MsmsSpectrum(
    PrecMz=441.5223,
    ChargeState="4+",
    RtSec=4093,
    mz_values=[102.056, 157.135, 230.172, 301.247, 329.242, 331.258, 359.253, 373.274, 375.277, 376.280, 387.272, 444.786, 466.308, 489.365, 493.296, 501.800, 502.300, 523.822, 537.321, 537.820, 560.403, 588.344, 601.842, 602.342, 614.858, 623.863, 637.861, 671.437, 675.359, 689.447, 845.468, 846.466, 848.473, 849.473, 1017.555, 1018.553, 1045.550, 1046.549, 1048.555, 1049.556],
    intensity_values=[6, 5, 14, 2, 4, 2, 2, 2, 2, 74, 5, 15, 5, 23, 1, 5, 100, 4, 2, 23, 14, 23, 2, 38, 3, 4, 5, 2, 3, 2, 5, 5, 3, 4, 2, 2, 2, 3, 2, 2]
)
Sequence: (tmt)-VSK(tmt)DDAEAIK(tmt), probability 0.99
Formula: C69[13C]12H138N15[15N]3O24
Monoisotopic mass: 1762.0445 Da
Mass error: +8.8 ppm
Explained intensity: 80%
Source protein: Large ribosomal subunit protein bL12 (rplL, B8G1V3)
Residues: 102-111
Organism: Desulfitobacterium hafniense
Precursor neutral mass: 1762.060 Da
Residues the ladder does not order: S2-K3
What each peak is: 102.056 (immonium E) | 230.172 (whole tag) | 301.247 (a1) | 329.242 (b1) | 359.253 (y1-NH3) | 376.280 (y1) | 387.272 (b3^2) | 444.786 (b4^2) | 489.365 (y2) | 493.296 (b5-H2O^2) | 502.300 (b5^2) | 537.820 (b6^2) | 560.403 (y3) | 602.342 (b7^2) | 637.861 (b8^2) | 671.437 (y4-H2O) | 675.359 (SK(tmt)DD internal) | 689.447 (y4)

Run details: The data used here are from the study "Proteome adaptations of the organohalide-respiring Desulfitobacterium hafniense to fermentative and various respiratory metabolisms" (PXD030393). This one is from Desulfitobacterium hafniense DCB-2. Conditions of this sample: strain: DCB-2; material: cells; extract: OFF-Gel peptide fraction; fraction: 02. The proteins were cleaved with trypsin. Data were collected with HCD fragmentation on Orbitrap Fusion Lumos.